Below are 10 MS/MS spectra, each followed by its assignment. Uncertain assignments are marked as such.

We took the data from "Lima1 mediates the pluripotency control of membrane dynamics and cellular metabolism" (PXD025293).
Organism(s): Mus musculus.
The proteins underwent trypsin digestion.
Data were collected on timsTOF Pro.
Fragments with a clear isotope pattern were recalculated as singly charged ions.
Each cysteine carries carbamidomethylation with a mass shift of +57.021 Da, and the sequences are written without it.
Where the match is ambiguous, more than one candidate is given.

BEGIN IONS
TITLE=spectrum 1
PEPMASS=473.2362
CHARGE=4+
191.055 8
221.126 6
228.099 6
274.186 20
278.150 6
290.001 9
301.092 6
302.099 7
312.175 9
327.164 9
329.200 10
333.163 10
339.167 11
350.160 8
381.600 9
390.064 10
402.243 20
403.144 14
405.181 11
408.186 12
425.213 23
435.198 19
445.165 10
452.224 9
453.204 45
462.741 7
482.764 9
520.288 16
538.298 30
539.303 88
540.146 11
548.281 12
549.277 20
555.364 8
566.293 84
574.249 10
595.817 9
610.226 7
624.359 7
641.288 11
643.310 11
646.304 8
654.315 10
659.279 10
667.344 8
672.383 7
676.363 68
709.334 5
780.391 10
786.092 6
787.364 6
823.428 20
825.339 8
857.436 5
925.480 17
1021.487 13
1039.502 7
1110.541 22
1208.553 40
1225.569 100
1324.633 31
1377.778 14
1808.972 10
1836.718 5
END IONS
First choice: QPGT(-h2o)SLVDADTFHHQVR
Probability: 50%
Also possible: QPGTS(-h2o)LVDADTFHHQVR - 35%
Protein's organism: Mus musculus
Annotation, assuming the first: y10 at 1225.57 | y4 at 539.30 | b6 at 566.29 | y5 at 676.36 | b5 at 453.20 | y10-NH3 at 1208.55 | y11 at 1324.63 | a6 at 538.30 | a5 at 425.21 | y9 at 1110.54 | y3 at 402.24 | y6 at 823.43 | y2 at 274.19 | b5-H2O at 435.20 | internal DADT at 403.14 | y8-H2O at 1021.49 | b6-H2O at 548.28 | b8 at 780.39 | y11-NH3(2+) at 654.32 | y7(2+) at 462.74 | y8 at 1039.50 | internal DAD at 302.10 | internal GT(-h2o)S at 228.10

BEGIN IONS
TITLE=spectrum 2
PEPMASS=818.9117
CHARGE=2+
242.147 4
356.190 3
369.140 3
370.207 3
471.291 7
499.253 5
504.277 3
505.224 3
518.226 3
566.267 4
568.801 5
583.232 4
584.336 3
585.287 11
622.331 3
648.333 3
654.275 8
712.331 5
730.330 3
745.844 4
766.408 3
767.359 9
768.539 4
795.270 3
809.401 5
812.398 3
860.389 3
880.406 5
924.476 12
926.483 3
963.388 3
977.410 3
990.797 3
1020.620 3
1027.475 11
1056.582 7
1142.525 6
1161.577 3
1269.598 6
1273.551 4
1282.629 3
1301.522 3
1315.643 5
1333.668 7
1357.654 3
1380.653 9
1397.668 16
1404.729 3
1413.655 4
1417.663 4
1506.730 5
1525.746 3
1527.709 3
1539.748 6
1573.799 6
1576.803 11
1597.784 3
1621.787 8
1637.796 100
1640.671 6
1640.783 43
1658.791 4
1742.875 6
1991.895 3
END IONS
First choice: LQNEDLGTVYLSER
Probability: 60%
Annotation: y8 at 924.48 | b12 at 1333.67 | b12-H2O at 1315.64 | y13-NH3 at 1506.73 | b2 at 242.15 | b5-NH3 at 583.23 | y6 at 766.41 | y4 at 504.28 | b3 at 356.19

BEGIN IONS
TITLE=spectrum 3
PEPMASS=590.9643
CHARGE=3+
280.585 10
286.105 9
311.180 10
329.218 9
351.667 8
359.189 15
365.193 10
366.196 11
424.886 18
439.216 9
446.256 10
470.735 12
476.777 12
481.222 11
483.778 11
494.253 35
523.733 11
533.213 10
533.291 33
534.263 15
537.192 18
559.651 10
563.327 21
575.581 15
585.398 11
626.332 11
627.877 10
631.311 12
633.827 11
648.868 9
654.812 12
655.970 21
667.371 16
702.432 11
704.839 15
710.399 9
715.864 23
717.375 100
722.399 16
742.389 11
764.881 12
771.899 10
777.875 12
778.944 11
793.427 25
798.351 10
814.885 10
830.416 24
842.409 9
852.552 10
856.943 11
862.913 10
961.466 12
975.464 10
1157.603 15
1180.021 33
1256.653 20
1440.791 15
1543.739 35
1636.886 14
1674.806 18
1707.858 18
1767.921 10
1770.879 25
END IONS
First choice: NLHVVFT(-h2o)M(ox)NPSSEGLK
Probability: 90%
Theoretical neutral mass: 1769.8771 Da
Explained intensity: 32%
Protein's organism: Mus musculus
Annotation: y7 at 717.38 | y14 at 1543.74 | y5 at 533.29 | b7 at 793.43 | precursor at 1770.88 | b5 at 563.33 | y7(2+) at 359.19 | b8(2+) at 470.74 | b12-NH3(2+) at 654.81 | y9-NH3(2+) at 481.22 | b3 at 365.19 | y4 at 446.26 | b6 at 710.40

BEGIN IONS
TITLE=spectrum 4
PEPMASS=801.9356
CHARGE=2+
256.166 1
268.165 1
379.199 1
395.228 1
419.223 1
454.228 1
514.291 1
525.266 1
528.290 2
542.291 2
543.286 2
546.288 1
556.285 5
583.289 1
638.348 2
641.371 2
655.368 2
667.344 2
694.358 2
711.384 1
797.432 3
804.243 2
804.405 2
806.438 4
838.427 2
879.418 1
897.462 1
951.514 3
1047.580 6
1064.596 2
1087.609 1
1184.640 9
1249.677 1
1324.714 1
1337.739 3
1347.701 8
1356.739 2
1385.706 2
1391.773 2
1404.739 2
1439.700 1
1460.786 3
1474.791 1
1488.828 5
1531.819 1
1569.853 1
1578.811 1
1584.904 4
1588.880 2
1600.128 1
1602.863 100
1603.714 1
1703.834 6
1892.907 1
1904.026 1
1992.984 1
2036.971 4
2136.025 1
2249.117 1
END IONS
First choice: AAIYHLQLFEELR
Probability: 99%
Theoretical neutral mass: 1601.8566 Da
Explained intensity: 63%
Protein's organism: Mus musculus
Cleavage: one end was not made by the enzyme
Annotation: precursor at 1602.86 | y9 at 1184.64 | y10 at 1347.70 | y8 at 1047.58 | b5 at 556.29 | y6 at 806.44 | b7 at 797.43 | y11 at 1460.79 | a5 at 528.29 | b3 at 256.17 | b4 at 419.22 | y4 at 546.29 | y12 at 1531.82

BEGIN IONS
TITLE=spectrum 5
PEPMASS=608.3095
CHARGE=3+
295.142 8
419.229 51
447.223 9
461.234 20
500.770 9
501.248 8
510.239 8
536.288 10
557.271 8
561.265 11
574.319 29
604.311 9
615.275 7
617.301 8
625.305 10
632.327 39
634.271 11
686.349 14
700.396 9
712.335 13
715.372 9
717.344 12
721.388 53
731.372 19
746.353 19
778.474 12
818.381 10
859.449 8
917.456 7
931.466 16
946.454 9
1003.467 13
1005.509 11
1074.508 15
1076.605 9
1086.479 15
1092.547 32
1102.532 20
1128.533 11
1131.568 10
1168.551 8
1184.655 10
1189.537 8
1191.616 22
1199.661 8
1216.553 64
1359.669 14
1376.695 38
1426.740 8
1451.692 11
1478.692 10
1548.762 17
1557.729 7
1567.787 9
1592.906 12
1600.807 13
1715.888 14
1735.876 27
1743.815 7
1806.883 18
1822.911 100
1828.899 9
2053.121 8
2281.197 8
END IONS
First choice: SYT(-h2o)LNAVSFHFLGEQK
Probability: 50%
Also possible: S(-h2o)YTLNAVSFHFLGEQK - 35%
Protein's organism: Mus musculus
Annotation, assuming the first: precursor at 1822.91 | y6 at 721.39 | a4 at 419.23 | y12 at 1376.70 | y9 at 1092.55 | y5 at 574.32 | y15 at 1735.88 | y10 at 1191.62 | b10 at 1102.53 | y4 at 461.23 | b7 at 731.37 | y12-NH3 at 1359.67 | y8 at 1005.51 | b5 at 561.27 | b11(2+) at 625.31 | b4 at 447.22 | b6-NH3 at 615.28

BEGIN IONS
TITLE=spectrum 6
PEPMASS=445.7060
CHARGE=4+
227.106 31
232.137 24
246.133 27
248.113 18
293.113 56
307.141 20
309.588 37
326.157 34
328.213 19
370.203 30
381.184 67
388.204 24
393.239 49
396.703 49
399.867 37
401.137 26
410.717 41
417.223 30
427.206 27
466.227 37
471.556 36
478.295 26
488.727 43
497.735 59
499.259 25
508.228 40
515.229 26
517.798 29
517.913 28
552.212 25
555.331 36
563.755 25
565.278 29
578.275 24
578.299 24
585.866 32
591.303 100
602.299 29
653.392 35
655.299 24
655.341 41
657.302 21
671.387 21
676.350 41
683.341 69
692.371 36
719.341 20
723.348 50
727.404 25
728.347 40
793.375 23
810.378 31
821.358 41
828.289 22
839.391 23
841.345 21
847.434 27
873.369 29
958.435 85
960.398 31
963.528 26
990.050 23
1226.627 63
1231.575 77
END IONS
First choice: HIHTGHHSSMFWM(ox)R
Probability: 99%
Theoretical neutral mass: 1778.7882 Da
Explained intensity: 22%
Protein's organism: Mus musculus
Cleavage: one end was not made by the enzyme
Annotation: y4-CH4SO at 591.30 | b6 at 683.34 | b9(2+) at 497.74 | b9-H2O(2+) at 488.73 | a6 at 655.34 | y3 at 508.23 | y7 at 960.40 | b3-H2O at 370.20 | y6 at 873.37 | b3 at 388.20 | y4 at 655.30

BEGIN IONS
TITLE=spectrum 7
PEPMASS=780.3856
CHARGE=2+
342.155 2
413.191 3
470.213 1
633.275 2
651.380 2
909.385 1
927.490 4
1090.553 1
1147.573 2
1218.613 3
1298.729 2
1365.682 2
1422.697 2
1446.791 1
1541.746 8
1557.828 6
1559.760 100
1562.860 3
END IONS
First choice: HGFAGYFETVLYR
Probability: 99%
Theoretical neutral mass: 1558.7569 Da
Explained intensity: 86%
Protein's organism: Mus musculus
Cleavage: one end was not made by the enzyme
Annotation: precursor at 1559.76 | y7 at 927.49 | y10 at 1218.61 | b4 at 413.19 | b3 at 342.16 | y9 at 1147.57 | y12 at 1422.70 | y11 at 1365.68 | b6 at 633.28 | y5 at 651.38 | b5 at 470.21 | y8 at 1090.55 | b8 at 909.39

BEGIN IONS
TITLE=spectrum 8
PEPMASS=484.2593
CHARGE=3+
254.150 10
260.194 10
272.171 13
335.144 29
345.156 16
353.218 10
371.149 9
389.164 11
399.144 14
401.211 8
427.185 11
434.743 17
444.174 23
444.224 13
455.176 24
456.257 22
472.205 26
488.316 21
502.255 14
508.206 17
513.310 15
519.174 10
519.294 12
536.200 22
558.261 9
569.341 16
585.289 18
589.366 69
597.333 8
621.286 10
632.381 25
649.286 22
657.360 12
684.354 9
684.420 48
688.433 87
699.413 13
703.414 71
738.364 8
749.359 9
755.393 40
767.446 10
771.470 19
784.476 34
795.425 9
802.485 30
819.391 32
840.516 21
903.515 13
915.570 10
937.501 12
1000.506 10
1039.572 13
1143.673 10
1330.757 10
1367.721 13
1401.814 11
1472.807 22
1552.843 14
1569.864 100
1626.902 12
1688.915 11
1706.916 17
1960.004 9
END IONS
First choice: M(ox)GGHHIVALCVLK
Probability: 99%
Theoretical neutral mass: 1449.7585 Da
Explained intensity: 31%
Protein's organism: Mus musculus
Cleavage: one end was not made by the enzyme
Annotation: y6 at 703.41 | b8-CH4SO at 755.39 | b8 at 819.39 | y7 at 802.49 | b4-CH4SO at 335.14 | b5-CH4SO at 472.21 | y5 at 632.38 | b6 at 649.29 | b5 at 536.20 | b6-CH4SO at 585.29 | a5 at 508.21 | b4 at 399.14 | y4 at 519.29 | y2 at 260.19 | y8 at 915.57 | a4 at 371.15 | b7-CH4SO at 684.35

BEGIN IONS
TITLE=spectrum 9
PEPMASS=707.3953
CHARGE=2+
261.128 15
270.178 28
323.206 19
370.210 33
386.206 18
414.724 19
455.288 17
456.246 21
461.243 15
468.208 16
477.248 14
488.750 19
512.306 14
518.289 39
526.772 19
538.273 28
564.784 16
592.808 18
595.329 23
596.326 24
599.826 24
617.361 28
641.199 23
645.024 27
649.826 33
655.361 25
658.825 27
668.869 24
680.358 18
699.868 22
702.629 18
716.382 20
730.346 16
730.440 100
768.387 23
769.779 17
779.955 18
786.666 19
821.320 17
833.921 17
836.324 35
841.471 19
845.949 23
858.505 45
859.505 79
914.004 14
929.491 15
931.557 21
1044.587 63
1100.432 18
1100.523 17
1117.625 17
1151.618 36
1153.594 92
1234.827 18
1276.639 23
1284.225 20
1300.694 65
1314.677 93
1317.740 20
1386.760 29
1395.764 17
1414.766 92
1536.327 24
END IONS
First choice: ALNAWQLVTELR
Probability: 90%
Theoretical neutral mass: 1412.7776 Da
Explained intensity: 19%
Protein's organism: Mus musculus
Cleavage: one end was not made by the enzyme
Annotation: y6 at 730.44 | y8 at 1044.59 | y7 at 858.51 | y4 at 518.29 | b4 at 370.21 | b5-H2O at 538.27 | y5 at 617.36 | y7-NH3 at 841.47

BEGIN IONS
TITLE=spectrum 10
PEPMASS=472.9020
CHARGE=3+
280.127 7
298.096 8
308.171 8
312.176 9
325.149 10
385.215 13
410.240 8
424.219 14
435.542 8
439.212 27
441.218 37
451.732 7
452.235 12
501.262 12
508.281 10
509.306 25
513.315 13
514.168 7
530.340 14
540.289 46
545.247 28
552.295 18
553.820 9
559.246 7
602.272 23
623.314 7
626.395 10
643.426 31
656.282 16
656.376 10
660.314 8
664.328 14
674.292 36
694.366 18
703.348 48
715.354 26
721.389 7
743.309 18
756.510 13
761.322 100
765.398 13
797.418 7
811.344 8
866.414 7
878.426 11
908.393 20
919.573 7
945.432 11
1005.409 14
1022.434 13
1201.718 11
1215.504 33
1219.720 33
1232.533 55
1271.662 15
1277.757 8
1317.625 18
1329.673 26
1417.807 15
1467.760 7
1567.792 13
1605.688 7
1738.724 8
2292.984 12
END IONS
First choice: VLS(-h2o)LNFSECHTK
Probability: 85%
Theoretical neutral mass: 1415.6867 Da
Explained intensity: 29%
Protein's organism: Mus musculus
Annotation: y6 at 761.32 | y5 at 674.29 | y4 at 545.25 | b5 at 509.31 | y7 at 908.39 | y6-H2O at 743.31 | y11 at 1317.63 | y5-H2O at 656.28 | y8-NH3 at 1005.41 | y8 at 1022.43 | y3 at 385.22 | b6 at 656.38 | internal LS(-h2o)LN at 410.24 | internal SECH at 514.17